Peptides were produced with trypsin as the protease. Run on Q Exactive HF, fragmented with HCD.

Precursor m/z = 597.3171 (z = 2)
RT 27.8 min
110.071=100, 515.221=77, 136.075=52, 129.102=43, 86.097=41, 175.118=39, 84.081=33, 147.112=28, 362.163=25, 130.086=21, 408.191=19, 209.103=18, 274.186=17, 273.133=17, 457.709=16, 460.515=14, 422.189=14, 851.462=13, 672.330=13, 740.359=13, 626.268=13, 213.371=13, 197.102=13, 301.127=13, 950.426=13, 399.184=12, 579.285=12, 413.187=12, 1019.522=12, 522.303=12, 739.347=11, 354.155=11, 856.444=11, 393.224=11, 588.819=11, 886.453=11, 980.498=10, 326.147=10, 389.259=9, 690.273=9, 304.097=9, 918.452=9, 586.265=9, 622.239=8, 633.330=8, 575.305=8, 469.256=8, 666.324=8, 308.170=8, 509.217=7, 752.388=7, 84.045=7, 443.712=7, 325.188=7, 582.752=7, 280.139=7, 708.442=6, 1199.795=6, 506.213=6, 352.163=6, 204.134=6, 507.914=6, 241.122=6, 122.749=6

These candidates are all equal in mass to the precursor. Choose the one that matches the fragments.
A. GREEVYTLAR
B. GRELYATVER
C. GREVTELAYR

Answer: C
A count of matched b and y ions gives 4 for A, 5 for B and 8 for C.

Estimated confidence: 99%
Assignments:
mz,ion
84.05,E-18 immonium
86.10,L/I immonium
136.08,Y immonium
175.12,y1
197.10,b2-17
326.15,b3-17
522.30,y4
633.33,y5-18
672.33,b6
752.39,y6
851.46,y7
856.44,b8
980.50,y8
1019.52,b9